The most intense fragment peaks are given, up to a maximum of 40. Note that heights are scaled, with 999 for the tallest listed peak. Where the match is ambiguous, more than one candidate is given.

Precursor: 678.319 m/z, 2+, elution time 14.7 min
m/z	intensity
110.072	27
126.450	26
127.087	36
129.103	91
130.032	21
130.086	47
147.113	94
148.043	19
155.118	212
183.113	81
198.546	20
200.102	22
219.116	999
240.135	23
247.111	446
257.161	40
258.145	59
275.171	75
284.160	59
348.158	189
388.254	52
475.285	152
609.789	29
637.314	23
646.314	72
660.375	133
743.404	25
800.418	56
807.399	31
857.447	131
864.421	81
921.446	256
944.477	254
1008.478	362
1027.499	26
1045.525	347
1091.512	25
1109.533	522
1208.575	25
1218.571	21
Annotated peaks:
| m/z | ion |
|---|---|
| 129.103 | y1-H2O |
| 130.086 | y1-NH3 |
| 147.113 | y1 |
| 183.113 | b2-CH4SO |
| 219.116 | a2 |
| 247.111 | b2 |
| 257.161 | y2-H2O |
| 258.145 | y2-NH3 |
| 275.171 | y2 |
| 284.160 | b3-CH4SO |
| 348.158 | b3 |
| 388.254 | y3 |
| 475.285 | y4 |
| 646.314 | p-CH4SO++ |
| 660.375 | y6 |
| 743.404 | y7-CH4SO |
| 807.399 | y7 |
| 857.447 | y9-CH4SO |
| 864.421 | y8 |
| 921.446 | y9 |
| 944.477 | y10-CH4SO |
| 1008.478 | y10 |
| 1045.525 | y11-CH4SO |
| 1091.512 | y11-H2O |
| 1109.533 | y11 |
| 1208.575 | y12 |
Possible sequences:
#1 M(ox)VTSGGM(ox)GQSLQK, probability 99%
Molecular formula: C53H94N16O21S2 | Monoisotopic mass: 1354.6221 Da | Backbone bonds with an ion: 11 of 12 | Protein's organism: Sordaria macrospora | Measured neutral mass: 1354.623 Da | Order taken from the database: G8-Q9

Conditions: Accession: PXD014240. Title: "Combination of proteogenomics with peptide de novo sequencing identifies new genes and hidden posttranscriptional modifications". Sample from Sordaria macrospora. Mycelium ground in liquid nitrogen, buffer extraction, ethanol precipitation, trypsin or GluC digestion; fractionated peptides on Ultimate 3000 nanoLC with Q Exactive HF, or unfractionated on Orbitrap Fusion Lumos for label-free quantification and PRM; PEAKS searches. Sample details: strain: R19027 (wild type); genotype: wild type; genome: PRJNA391581; material: mycelium; time: 7 days; medium: BMM liquid medium; method: trypsin digestion, pH 8. Protein digestion was performed with trypsin.